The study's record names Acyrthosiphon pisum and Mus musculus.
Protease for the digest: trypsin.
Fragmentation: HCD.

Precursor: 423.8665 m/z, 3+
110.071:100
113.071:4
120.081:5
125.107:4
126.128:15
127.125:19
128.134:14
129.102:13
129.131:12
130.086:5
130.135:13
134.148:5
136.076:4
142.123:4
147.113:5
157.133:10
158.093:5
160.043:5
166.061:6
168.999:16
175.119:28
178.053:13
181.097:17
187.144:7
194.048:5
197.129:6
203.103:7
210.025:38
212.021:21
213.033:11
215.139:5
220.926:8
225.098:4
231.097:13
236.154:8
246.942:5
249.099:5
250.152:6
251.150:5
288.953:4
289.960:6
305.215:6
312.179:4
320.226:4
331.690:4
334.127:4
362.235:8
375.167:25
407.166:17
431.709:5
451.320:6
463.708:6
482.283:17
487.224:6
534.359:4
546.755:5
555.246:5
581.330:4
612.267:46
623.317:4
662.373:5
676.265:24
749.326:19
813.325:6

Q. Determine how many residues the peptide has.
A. It contains 10 residues.

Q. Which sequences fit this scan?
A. LTELHGC(+57.02)M(+15.99)HR (99%)

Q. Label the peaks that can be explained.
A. 175.119 is y1 | 312.179 is y2 | 676.265 is y5 | 813.325 is y6 | 407.166 is y6^2 | 463.708 is y7^2 | 215.139 is b2 | 158.093 is y1-NH3 | 555.246 is y4-CH4SO | 612.267 is y5-CH4SO | 749.326 is y6-CH4SO | 375.167 is y6-CH4SO^2 | 431.709 is y7-CH4SO^2 | 197.129 is b2-H2O | 187.144 is a2 | 110.071 is Imm-H

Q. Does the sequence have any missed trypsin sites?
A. No site was missed.

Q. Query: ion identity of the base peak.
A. m/z 110.071, ion Imm-H, the immonium ion of histidine.

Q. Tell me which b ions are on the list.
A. b2.

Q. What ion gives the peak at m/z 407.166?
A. m/z 407.166 represents y6^2, namely the last 6 residues (HGCMHR), charge 2+.